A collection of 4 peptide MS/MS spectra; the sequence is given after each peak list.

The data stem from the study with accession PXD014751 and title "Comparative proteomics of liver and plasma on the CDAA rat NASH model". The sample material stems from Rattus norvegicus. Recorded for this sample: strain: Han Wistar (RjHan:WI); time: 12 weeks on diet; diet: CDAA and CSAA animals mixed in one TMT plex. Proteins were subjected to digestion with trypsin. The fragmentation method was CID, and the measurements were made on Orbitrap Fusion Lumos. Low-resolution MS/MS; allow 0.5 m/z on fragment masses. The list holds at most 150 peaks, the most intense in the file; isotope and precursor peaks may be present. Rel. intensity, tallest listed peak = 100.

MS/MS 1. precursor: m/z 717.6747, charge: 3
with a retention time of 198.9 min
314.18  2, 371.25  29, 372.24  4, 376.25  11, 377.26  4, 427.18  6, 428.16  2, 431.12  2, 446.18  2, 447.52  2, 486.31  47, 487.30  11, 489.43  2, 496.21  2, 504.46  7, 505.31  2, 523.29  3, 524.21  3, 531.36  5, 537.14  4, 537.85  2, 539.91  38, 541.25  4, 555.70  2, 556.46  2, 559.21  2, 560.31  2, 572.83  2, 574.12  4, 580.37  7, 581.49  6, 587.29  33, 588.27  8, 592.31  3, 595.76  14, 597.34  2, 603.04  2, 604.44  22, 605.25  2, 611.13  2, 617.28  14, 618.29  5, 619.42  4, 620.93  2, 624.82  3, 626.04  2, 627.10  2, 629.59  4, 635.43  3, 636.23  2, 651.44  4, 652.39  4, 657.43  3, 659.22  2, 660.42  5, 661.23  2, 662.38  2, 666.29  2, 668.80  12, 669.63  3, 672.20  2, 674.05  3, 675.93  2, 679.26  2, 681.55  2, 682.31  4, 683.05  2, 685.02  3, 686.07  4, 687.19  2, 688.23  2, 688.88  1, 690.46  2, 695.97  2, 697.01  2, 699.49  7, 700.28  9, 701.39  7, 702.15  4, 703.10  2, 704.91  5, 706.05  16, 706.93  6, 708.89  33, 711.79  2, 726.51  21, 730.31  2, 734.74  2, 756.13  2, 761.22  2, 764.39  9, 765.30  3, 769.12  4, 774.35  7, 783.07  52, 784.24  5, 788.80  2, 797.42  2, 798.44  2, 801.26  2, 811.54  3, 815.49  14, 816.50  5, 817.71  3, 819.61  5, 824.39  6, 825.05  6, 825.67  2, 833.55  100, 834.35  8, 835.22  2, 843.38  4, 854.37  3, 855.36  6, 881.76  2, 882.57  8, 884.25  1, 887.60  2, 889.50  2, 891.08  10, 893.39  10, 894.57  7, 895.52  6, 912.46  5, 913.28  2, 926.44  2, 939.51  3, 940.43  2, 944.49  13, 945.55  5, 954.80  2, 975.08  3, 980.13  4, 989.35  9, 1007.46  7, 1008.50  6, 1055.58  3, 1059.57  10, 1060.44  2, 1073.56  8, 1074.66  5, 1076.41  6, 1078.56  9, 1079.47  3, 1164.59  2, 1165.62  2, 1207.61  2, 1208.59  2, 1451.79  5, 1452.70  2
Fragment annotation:
371.25  y3
372.24  y3 iso1
486.31  y4
487.30  y4 iso1
539.91  b7 2+
572.83  y10 2+
587.29  y5
588.27  y5 iso1
595.76  b8-H2O 2+ or b8-NH3 2+
604.44  b8 2+
617.28  b3
618.29  b3 iso1
668.80  b9 2+
700.28  y6
726.51  b10 2+
764.39  b4
765.30  b4 iso1
783.07  b11 2+
797.42  y7-H2O
798.44  y7-H2O iso1
815.49  y7
816.50  y7 iso1
833.55  b12 2+
891.08  b13 2+
893.39  b5
894.57  b5 iso1
944.49  y8
945.55  y8 iso1
989.35  b15 2+ or b6-H2O
1007.46  b6
1073.56  y9
1074.66  y9 iso1
1078.56  b7
1079.47  b7 iso1
1207.61  b8
1208.59  b8 iso1
Interpretation: (tmt)-NSWFENAEEDLTDPVR - 0.99
Modified residues: a TMT 6/10/11-plex tag on the N-terminus

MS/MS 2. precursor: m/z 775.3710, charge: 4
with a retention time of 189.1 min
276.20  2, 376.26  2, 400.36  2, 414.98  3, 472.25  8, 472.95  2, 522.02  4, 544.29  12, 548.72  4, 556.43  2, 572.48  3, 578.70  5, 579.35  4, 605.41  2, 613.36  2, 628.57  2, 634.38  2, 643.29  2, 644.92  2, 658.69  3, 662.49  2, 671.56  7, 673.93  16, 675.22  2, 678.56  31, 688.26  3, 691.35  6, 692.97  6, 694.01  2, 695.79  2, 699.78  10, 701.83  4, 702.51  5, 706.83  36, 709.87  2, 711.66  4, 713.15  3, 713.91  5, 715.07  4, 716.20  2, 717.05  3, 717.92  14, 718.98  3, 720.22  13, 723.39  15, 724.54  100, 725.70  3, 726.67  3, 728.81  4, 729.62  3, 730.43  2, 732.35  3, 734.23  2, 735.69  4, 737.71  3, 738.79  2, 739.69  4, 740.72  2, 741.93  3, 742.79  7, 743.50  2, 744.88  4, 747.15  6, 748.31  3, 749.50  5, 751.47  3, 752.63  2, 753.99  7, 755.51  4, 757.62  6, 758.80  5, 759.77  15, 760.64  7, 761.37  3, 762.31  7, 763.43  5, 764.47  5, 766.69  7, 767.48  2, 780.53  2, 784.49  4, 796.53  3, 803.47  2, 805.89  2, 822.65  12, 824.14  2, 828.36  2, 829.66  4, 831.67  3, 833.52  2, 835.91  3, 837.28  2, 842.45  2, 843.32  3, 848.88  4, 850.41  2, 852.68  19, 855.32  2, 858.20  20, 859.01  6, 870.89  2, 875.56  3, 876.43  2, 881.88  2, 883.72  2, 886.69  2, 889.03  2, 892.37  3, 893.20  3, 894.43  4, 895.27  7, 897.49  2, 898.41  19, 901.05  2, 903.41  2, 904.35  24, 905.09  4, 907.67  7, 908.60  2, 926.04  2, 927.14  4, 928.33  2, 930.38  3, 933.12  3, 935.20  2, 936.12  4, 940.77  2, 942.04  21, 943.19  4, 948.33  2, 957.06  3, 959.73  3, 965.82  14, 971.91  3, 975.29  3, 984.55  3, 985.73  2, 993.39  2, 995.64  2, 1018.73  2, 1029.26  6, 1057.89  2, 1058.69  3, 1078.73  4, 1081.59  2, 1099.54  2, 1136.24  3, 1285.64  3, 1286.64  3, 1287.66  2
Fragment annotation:
472.25  b6 2+
544.29  b3
691.35  b4
723.39  b10 2+
822.65  b12 2+
828.36  b5
852.68  y22 3+ or b21-H2O 3+
858.20  b13 2+
898.41  b14-H2O 2+ or b22-H2O 3+
904.35  b22 3+
942.04  b15-H2O 2+ or b23 3+
965.82  b24 3+
984.55  y8
1099.54  y9
1285.64  y11
1286.64  y11 iso1
Interpretation: (tmt)-ANEFHDVNC(cam)EVVAVSVDSHFSHLAW - 0.99
Modified residues: a TMT 6/10/11-plex tag on the N-terminus and carbamidomethylation on C9

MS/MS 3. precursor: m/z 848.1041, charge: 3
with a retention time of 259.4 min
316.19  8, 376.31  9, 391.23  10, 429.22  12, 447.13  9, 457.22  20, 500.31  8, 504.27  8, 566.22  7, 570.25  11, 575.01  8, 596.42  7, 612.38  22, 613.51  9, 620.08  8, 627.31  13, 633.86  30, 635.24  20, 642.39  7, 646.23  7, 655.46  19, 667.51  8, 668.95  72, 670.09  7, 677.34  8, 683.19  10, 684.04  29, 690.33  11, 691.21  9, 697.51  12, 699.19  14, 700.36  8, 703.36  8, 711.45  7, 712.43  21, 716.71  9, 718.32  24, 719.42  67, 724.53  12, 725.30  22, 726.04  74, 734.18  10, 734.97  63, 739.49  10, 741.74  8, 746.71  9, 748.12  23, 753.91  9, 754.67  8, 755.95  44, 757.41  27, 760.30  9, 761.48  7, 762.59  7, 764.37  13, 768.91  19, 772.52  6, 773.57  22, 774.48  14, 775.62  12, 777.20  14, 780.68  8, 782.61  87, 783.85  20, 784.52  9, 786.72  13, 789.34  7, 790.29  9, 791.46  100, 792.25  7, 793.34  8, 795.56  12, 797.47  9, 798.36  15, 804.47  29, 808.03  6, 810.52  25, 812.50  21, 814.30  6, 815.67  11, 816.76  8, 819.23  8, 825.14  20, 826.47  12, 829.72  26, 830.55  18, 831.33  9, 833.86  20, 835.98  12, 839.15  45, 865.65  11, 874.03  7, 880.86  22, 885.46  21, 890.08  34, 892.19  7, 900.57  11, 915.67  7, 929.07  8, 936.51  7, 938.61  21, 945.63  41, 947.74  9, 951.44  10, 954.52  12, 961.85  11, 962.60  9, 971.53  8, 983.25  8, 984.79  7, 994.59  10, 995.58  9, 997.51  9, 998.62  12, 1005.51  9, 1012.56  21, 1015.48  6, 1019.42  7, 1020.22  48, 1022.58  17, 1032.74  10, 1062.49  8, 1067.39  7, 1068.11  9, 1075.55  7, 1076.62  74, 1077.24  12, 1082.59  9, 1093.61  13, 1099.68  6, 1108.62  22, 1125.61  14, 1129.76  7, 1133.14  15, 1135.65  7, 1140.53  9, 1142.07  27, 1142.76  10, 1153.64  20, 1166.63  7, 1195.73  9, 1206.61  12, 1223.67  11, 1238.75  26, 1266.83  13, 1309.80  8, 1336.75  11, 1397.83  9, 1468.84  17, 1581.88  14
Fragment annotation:
391.23  y3
504.27  y4
635.24  y5
642.39  b4
668.95  b10 2+
725.30  b11 2+
764.37  y6
773.57  b5
774.48  b5 iso1
782.61  b12 2+
839.15  b13 2+
890.08  b14 2+
936.51  b6
945.63  b15-H2O 2+
954.52  b15 2+
1020.22  b16 2+
1075.55  y9-H2O
1076.62  b17 2+
1093.61  y9
1142.07  b18 2+
1166.63  b8
1206.61  y10
1223.67  b9
1336.75  b10
Interpretation: (tmt)-ALIDMYTEGILDLTEMIMQL - 0.90
Modified residues: a TMT 6/10/11-plex tag on the N-terminus

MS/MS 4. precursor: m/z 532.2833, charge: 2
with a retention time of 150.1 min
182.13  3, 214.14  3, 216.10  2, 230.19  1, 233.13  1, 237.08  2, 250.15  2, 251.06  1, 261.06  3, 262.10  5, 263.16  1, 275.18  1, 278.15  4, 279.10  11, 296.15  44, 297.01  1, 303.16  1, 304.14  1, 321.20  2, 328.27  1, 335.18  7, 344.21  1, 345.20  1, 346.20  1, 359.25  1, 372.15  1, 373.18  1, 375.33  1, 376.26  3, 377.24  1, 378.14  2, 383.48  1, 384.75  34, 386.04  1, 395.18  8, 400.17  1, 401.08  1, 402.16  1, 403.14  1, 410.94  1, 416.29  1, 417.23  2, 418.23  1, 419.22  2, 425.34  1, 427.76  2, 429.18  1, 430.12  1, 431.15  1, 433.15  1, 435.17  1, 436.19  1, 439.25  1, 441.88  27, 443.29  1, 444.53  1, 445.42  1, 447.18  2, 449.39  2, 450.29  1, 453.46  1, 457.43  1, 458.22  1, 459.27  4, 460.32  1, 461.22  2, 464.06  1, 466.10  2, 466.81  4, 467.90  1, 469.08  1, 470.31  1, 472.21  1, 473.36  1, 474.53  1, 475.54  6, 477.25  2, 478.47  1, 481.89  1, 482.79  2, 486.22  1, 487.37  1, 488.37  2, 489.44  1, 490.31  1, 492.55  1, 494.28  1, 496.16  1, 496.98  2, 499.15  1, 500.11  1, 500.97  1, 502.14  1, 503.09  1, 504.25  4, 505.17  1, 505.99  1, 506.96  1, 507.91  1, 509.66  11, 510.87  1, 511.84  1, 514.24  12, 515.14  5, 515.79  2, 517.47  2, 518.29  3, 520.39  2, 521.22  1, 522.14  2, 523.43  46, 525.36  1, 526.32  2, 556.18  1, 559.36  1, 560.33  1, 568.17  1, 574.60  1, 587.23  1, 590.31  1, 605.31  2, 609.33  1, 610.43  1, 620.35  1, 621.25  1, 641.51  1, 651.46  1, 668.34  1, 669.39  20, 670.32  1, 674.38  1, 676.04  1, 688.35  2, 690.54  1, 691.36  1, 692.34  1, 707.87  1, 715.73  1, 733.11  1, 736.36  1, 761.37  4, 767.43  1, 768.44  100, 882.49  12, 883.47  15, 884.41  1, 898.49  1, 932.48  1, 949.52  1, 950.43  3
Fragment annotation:
182.13  y1
278.15  y2-H2O
279.10  y2-NH3
296.15  y2
395.18  y3
459.27  b2
460.32  b2 iso1
523.43  parent-H2O 2+
605.31  y5
669.39  b4
670.32  b4 iso1
768.44  b5
882.49  b6
Interpretation: (tmt)-DNPLVNY - 0.99
Modified residues: a TMT 6/10/11-plex tag on the N-terminus